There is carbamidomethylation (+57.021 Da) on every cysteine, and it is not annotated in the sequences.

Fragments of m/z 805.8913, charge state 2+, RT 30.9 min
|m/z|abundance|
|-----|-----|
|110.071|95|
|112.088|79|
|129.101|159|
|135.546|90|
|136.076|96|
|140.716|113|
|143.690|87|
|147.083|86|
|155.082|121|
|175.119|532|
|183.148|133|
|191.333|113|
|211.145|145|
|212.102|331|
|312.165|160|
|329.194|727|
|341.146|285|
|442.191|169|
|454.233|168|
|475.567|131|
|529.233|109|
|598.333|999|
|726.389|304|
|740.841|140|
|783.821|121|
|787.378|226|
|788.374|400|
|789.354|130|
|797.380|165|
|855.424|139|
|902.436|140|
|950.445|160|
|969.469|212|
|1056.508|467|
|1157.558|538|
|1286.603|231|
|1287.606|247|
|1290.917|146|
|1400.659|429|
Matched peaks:
* 175.12 = y1
* 329.19 = y3
* 598.33 = y6
* 726.39 = y7
* 855.42 = y8
* 969.47 = y9
* 1056.51 = y10
* 1157.56 = y11
* 1286.60 = y12
* 1400.66 = y13
* 211.15 = b2
* 454.23 = b4
* 312.17 = y3-NH3
* 740.84 = y14-NH3²⁺
* 183.15 = a2
* 797.38 = parent-NH3²⁺
* 155.08 = internal PG
* 212.10 = internal PN
* 341.15 = internal PNE
* 442.19 = internal PNET
* 112.09 = immonium R-NH3
* 1287.61 = y12 isotope
Best hit: LPNETSNEQPTAPGR (very high)
Modifications: none; Calculated monoisotopic mass: 1609.7696 Da; Precursor error: -1.0 ppm; Share of listed intensity explained: 74%; Backbone bonds with an ion: 10 of 14; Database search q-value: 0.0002

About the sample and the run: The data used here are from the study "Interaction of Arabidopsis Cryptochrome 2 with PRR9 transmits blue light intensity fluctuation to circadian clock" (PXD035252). The analysed material came from Arabidopsis thaliana. Proteins were digested with trypsin. Peptides were fragmented with HCD and the spectra were recorded on Orbitrap Fusion Lumos.